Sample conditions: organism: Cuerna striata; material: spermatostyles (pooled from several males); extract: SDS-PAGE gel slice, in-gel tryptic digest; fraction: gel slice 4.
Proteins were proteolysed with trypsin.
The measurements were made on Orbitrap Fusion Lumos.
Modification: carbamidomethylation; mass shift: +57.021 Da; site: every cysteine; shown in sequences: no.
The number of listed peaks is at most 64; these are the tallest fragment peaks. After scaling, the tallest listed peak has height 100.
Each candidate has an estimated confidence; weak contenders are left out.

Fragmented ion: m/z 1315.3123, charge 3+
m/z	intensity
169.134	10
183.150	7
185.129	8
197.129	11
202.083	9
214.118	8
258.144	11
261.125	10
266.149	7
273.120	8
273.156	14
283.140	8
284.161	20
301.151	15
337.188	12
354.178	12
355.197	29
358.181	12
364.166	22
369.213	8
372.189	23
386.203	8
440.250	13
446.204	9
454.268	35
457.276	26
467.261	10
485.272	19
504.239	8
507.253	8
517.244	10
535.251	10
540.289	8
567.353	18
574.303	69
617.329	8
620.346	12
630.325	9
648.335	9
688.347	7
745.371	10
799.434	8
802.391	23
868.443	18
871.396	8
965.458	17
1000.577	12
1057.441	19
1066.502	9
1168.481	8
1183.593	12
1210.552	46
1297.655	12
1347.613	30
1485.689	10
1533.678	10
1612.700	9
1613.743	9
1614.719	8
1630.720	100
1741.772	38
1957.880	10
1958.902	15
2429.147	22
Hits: {"ALSGGVYPVSAVLADDPIM[Oxidation]LSIQPGEHGSTYGGNPLGCK": "highly likely"}
PTMs: oxidation on M19
Chemical formula: C172H271N45O57S2
Explained intensity: 69%
Bonds covered: 17 of 38
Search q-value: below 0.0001
Precursor neutral mass: 3942.915 Da
Order not shown by the fragments: A1-L2, S3-G5, P8-D16, P17-L20, S21-Q23, G25-E26, G28-S29, P35-L36, G37-K39
Annotation:
169.134 → internal PV-CO
185.129 → b2
197.129 → internal PV
202.083 → internal SGG
214.118 → internal GGV
258.144 → internal LSG
261.125 → internal YP
266.149 → internal PVS-H2O
283.140 → internal QPG
284.161 → internal PVS
301.151 → internal SGGV
355.197 → internal PVSA
358.181 → internal PIM[Oxidation]
364.166 → y3
386.203 → b5
454.268 → internal PVSAV
457.276 → a6
467.261 → b6-H2O
485.272 → b6
567.353 → internal PVSAVL
574.303 → y5
630.325 → b7-H2O
648.335 → b7
688.347 → y6
745.371 → y7
802.391 → y8
965.458 → y9
1066.502 → y10
1210.552 → y12
1347.613 → y13
1533.678 → y15
1630.720 → y16
1741.772 → y17-NH3
1958.902 → y19
2429.147 → y23